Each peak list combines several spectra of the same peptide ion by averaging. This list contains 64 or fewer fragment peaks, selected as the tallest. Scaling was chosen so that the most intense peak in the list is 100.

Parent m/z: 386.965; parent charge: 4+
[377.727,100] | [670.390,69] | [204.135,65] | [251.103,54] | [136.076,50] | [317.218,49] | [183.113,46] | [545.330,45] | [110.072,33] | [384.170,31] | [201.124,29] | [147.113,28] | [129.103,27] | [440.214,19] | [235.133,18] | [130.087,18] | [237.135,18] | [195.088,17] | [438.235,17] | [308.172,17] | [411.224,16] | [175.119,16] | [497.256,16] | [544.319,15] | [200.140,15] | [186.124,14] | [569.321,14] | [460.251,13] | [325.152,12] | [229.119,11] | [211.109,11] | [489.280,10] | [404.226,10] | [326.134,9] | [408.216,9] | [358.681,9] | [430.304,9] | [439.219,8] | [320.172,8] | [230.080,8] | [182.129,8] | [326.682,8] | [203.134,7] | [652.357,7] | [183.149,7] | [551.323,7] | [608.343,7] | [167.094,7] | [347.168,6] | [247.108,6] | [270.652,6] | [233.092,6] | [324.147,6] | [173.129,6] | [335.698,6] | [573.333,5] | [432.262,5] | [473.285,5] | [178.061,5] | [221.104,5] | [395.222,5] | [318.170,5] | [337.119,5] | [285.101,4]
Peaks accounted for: 175.119 -> y1; 347.168 -> y3; 460.251 -> y4; 573.333 -> y5; 670.390 -> y6; 335.698 -> y6++; 404.226 -> y7++; 489.280 -> y9++; 237.135 -> b2; 384.170 -> b3; 497.256 -> b4; 438.235 -> b8++; 395.222 -> y7-H2O++; 320.172 -> b3-CH4SO; 308.172 -> internal LGH; 110.072 -> imm H
Plausible peptides:
1) VHM(ox)LALGHPILGDR	99%
PTMs: oxidation on M3 | Formula: C68H113N21O18S | Calculated mass: 1543.8293 Da | Share of listed intensity explained: 25% | From protein: Dual-specificity RNA pseudouridine synthase RluA (rluA, P0AA37) | Taxon: Escherichia coli | Stretches of unproven order: V1-H2, L6-G7, G12-D13

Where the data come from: In terms of species, the sample is from Escherichia coli. Peptide fragmentation: HCD.